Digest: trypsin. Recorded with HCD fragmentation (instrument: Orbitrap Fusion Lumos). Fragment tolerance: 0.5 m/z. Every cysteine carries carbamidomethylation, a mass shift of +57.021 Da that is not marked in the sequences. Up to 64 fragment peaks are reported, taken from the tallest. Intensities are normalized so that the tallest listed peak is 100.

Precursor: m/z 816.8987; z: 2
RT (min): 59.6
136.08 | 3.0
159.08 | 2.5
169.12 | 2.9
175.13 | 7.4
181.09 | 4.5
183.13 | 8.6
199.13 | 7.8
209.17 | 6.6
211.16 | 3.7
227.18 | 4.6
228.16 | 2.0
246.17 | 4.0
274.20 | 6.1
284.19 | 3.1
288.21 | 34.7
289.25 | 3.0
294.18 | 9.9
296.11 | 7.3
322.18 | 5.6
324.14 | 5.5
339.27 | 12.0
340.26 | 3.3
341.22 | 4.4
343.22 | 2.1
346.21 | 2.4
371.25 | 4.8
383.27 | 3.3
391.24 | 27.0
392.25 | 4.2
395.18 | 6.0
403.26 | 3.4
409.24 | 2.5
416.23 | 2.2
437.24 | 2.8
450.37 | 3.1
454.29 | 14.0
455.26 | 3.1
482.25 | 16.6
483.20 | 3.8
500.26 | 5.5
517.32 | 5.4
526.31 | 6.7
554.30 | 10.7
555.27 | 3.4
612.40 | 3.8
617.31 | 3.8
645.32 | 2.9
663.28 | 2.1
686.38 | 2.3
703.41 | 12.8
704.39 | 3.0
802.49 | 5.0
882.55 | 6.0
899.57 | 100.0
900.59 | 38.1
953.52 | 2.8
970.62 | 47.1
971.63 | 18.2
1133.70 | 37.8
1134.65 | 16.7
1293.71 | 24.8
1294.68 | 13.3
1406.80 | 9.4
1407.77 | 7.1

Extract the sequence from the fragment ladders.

At charge 2+, a precursor m/z of 816.8987 gives a neutral mass of 1631.783 Da.

y ladder, starting at 19.018 for water plus a proton, read from the C-terminus:
y1 175.13: +156.11 = R
y2 288.21: +113.08 = L/I
y3 403.26: +115.05 = D
y4 517.32: +114.06 = N
y5 703.41: +186.09 = W
y6 802.49: +99.08 = V
y7 899.57: +97.08 = P
y8 970.62: +71.05 = A
y9 1133.70: +163.08 = Y
y10 1293.71: +160.01 = C(+57.02)
y11 1406.80: +113.09 = L/I
Beyond the last y ion, up to the whole peptide (MH+): 225.99 = possibly E + P, or L/I + L/I (order not shown)

b series, read from the N-terminus, beginning at a proton (1.007):
b2 227.18: +226.17 = possibly E + P, or L/I + L/I (order not shown)
b3 340.26: +113.08 = L/I
b4 500.26: +160.00 = C(+57.02)
b5 663.28: +163.02 = Y

These singly charged ions give only part of the sequence: <226.17>LCYAPVWNDLR. L = Leu or Ile.

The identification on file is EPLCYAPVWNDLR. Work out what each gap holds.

EP accounts for the 226.17 gap (calc. 226.095).
Peptide mass: 1631.777 Da (calculated).

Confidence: 99%
Assigned peaks:
| m/z | ion |
|---|---|
| 175.13 | y1 |
| 288.21 | y2 |
| 403.26 | y3 |
| 517.32 | y4 |
| 703.41 | y5 |
| 802.49 | y6 |
| 899.57 | y7 |
| 450.37 | y7++ |
| 970.62 | y8 |
| 1133.70 | y9 |
| 1293.71 | y10 |
| 1406.80 | y11 |
| 227.18 | b2 |
| 340.26 | b3 |
| 500.26 | b4 |
| 663.28 | b5 |
| 686.38 | y5-NH3 |
| 882.55 | y7-NH3 |
| 953.52 | y8-NH3 |
| 209.17 | b2-H2O |
| 322.18 | b3-H2O |
| 482.25 | b4-H2O |
| 645.32 | b5-H2O |
| 199.13 | a2 |
| 136.08 | Imm-Y |
| 159.08 | Imm-W |
| 483.20 | b4-H2O isotope |
| 704.39 | y5 isotope |
| 900.59 | y7 isotope |
| 971.63 | y8 isotope |
| 1134.65 | y9 isotope |
| 1294.68 | y10 isotope |
| 1407.77 | y11 isotope |